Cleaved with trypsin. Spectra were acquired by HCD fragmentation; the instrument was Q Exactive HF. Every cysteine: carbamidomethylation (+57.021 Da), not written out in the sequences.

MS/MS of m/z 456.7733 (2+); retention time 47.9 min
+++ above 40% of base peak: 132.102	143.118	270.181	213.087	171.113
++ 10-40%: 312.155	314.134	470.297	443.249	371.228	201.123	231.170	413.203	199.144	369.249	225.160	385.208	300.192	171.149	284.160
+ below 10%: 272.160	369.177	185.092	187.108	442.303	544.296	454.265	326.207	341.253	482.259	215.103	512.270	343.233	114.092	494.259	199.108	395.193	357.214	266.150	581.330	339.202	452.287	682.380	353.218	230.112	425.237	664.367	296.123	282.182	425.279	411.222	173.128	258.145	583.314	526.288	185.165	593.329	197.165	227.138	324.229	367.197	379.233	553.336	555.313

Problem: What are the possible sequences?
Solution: GIVVTPDVL [99%]

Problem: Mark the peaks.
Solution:
y1: 132.102
y2: 231.170
y4: 443.249
y5: 544.296
b2: 171.113
b3: 270.181
b4: 369.249
b5: 470.297
b7: 682.380
y1-18: 114.092
y4-18: 425.237
y5-18: 526.288
b5-18: 452.287
b7-18: 664.367
a2: 143.118
a4: 341.253
a5: 442.303
int(VV-28): 171.149
int(VT-28): 173.128
int(PD-28): 185.092
int(DV-28): 187.108
int(TP): 199.108
int(VV): 199.144
int(VT): 201.123
int(PD): 213.087
int(DV): 215.103
int(VVT-18): 282.182
int(TPD-18): 296.123
int(VVT): 300.192
int(PDV): 312.155
int(TPD): 314.134
int(VTPD): 413.203

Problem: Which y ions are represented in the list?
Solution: y1, y2, y4 and y5.

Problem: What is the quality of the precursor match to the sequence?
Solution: A theoretical m/z of 456.7737 puts the error at -0.8 ppm.

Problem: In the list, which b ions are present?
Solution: b2, b3, b4, b5 and b7.

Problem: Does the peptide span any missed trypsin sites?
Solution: No site was missed.